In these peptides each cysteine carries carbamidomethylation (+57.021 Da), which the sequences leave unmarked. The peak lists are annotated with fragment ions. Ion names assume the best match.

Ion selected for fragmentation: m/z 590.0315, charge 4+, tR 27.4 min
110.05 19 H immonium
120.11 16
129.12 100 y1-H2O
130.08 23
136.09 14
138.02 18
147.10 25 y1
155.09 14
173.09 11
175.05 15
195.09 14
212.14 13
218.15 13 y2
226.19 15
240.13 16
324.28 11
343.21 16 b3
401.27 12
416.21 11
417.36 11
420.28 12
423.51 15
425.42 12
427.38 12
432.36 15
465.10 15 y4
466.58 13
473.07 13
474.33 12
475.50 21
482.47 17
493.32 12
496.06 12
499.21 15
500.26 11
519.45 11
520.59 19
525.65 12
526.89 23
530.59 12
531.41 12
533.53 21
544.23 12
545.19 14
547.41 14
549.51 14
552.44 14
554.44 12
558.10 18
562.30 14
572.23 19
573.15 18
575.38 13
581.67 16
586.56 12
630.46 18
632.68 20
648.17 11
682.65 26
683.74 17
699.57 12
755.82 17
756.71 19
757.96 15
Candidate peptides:
1. QDVSLPKPHAVGCECTLCSAK	0.60
Measured neutral mass: 2356.097 Da

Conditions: Organism(s): Mus musculus. The study asks how the C-terminal domain of the transcriptional coactivator PGC-1α binds RNA and assembles protein complexes in muscle cells. Recombinant His-tagged PGC-1α CTD was used to pull down interacting proteins from C2C12 myotube nuclear extracts, with or without RNase treatment, against no-bait controls; TMT proteomics was also performed. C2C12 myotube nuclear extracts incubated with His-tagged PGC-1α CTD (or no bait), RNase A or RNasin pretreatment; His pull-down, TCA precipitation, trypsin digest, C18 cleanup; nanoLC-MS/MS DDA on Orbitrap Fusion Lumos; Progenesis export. Protein digestion was performed with trypsin. The fragment scans are low resolution (about ±0.5 m/z).